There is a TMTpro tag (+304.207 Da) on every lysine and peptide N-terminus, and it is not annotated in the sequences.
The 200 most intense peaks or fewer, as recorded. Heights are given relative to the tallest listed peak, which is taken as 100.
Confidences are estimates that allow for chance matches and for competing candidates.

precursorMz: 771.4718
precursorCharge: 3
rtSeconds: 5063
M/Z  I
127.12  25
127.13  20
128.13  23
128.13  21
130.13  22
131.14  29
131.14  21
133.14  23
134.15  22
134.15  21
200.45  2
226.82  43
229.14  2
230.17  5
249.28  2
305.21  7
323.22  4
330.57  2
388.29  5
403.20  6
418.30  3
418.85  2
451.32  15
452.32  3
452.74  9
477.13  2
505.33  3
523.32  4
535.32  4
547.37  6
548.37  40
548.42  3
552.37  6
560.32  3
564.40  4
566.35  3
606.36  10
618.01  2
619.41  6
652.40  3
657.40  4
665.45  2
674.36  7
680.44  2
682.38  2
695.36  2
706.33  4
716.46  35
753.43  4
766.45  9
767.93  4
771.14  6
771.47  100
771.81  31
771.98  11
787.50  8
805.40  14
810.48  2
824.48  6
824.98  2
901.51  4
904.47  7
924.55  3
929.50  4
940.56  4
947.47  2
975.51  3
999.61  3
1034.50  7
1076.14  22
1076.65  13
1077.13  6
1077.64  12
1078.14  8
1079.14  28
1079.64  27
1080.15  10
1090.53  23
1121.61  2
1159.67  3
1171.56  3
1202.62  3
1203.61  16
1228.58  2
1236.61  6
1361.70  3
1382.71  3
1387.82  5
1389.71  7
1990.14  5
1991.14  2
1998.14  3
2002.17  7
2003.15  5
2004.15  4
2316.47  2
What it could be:
1. KFDILTEGIITK with a sodium ion in place of a proton (+21.982 Da); the site is not settled, probability 0.40
2. something else, probability 0.60
Assignments:
127.12	tag reporter
127.13	tag reporter
128.13	tag reporter
128.13	tag reporter
130.13	tag reporter
131.14	tag reporter
131.14	tag reporter
133.14	tag reporter
134.15	tag reporter
134.15	tag reporter
305.21	tag ion
451.32	y1
452.32	y1 iso1
552.37	y2
657.40	y9++
665.45	y3
767.93	b8++
771.47	precursor+++
771.81	precursor+++ iso1
824.48	b9++
824.98	b9++ iso1
999.61	b3

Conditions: Enzyme: trypsin. Which instrument? Orbitrap Fusion Lumos.